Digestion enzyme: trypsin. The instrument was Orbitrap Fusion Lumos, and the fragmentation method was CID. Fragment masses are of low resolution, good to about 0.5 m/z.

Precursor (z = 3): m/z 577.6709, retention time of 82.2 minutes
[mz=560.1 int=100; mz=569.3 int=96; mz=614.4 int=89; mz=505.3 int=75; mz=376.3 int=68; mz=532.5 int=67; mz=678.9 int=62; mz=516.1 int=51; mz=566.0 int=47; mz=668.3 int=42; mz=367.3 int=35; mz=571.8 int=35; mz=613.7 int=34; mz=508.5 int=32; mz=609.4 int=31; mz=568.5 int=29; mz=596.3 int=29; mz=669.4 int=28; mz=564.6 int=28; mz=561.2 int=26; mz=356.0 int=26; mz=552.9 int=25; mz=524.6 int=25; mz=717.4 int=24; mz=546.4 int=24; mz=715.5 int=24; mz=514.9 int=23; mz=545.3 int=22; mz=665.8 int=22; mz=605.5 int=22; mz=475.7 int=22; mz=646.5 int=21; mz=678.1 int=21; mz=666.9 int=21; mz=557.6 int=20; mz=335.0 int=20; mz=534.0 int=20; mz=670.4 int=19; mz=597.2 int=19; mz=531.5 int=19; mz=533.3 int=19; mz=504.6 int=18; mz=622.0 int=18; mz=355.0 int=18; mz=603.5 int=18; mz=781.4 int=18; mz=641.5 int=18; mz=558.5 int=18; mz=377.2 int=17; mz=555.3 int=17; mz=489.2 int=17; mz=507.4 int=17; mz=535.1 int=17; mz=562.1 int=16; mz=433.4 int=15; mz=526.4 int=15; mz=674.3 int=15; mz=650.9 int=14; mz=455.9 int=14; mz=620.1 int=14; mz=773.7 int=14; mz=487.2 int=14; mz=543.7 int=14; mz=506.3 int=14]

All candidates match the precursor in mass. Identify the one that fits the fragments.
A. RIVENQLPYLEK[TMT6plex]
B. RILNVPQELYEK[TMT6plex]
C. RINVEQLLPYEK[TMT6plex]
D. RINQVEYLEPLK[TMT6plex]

The answer is RILNVPQELYEK[TMT6plex], option B. Series b and y, matched ions: 8 for A, 12 for B, 9 for C and 8 for D.

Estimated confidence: 0.95
Identified fragments:
y1	376.3
y1 M+1	377.2
b8++	475.7
y2	505.3
y2 M+1	506.3
b9++	532.5
precursor-H2O+++	571.8
b5	596.3
b10++	613.7
y3	668.3
y4	781.4